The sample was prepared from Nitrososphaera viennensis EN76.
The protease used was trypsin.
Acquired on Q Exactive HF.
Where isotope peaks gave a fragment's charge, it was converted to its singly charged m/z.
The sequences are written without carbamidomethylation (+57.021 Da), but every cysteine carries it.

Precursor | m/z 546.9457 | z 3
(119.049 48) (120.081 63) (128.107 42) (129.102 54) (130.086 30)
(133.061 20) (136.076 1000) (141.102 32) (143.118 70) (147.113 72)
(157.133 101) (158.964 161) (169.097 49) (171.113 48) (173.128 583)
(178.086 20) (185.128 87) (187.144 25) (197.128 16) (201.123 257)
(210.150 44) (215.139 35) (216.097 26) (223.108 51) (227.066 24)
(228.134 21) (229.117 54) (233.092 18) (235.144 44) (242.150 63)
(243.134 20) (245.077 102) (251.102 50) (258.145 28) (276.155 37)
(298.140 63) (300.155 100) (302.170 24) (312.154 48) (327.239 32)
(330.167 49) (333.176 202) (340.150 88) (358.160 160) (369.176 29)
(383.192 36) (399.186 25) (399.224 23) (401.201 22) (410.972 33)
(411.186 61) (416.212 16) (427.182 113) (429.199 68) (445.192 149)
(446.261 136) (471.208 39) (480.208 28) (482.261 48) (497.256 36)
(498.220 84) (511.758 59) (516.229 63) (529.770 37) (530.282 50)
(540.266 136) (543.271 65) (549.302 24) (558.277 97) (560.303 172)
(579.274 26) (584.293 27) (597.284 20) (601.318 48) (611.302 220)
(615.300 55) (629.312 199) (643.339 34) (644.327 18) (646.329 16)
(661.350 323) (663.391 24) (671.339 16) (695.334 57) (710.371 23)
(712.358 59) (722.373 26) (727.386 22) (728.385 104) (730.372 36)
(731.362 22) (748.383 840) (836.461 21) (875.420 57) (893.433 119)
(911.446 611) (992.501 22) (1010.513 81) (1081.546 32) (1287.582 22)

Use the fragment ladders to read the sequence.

The precursor is at m/z 546.9457, its charge is 3+, and its neutral mass is 1637.815 Da.

In the y series, reading runs from the C-terminus and begins at water plus a proton (19.018):
y1 147.113: +128.095 = K
y2 276.155: +129.042 = E
y3 333.176: +57.021 = G
y4 446.261: +113.085 = L/I
y5 560.303: +114.042 = N
y6 661.350: +101.047 = T
y7 748.383: +87.033 = S
y8 911.446: +163.063 = Y
y9 1010.513: +99.067 = V
y10 1081.546: +71.033 = A
From the end of the y ladder to the whole peptide (MH+): 557.28 = a stretch of undetermined residues

b series | from N-terminus | start H+ (1.007):
b2 201.123: +200.116 = a gap, perhaps L/I + S, or T + V
b3 330.167: +129.044 = E
b4 445.192: +115.025 = D
b5 558.277: +113.085 = L/I
b6 629.312: +71.035 = A
b7 728.385: +99.073 = V

These singly charged ions give only part of the sequence: {200.116}EDLAVYSTNLGEK. Mass does not tell L from I, so L stands for either.

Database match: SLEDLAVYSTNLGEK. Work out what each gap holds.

SL accounts for the 200.116 gap (calc. 200.116).
The peptide's calculated mass is 1637.815 Da.

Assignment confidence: confident, 99%
Assignments: 147.113 y1 | 276.155 y2 | 333.176 y3 | 446.261 y4 | 560.303 y5 | 661.350 y6 | 748.383 y7 | 911.446 y8 | 1010.513 y9 | 1081.546 y10 | 201.123 b2 | 330.167 b3 | 445.192 b4 | 558.277 b5 | 629.312 b6 | 728.385 b7 | 129.102 y1-18 | 130.086 y1-17 | 258.145 y2-18 | 643.339 y6-18 | 644.327 y6-17 | 730.372 y7-18 | 731.362 y7-17 | 893.433 y8-18 | 992.501 y9-18 | 646.329 y12-18^2+ | 312.154 b3-18 | 427.182 b4-18 | 540.266 b5-18 | 611.302 b6-18 | 710.371 b7-18 | 173.128 a2 | 302.170 a3 | 530.282 a5 | 601.318 a6 | 143.118 int AV-28 | 157.133 int LA-28 | 171.113 int AV | 185.128 int LA | 215.139 int LE-28 | 216.097 int TN | 223.108 int YS-28 | 227.066 int ED-18 | 228.134 int NL | 229.117 int DL | 233.092 int YS-18 | 243.134 int LE | 245.077 int ED | 251.102 int YS | 300.155 int DLA | 340.150 int LED-18 | 358.160 int LED | 399.224 int DLAV | 416.212 int STNL | 429.199 int EDLA | 136.076 Y immonium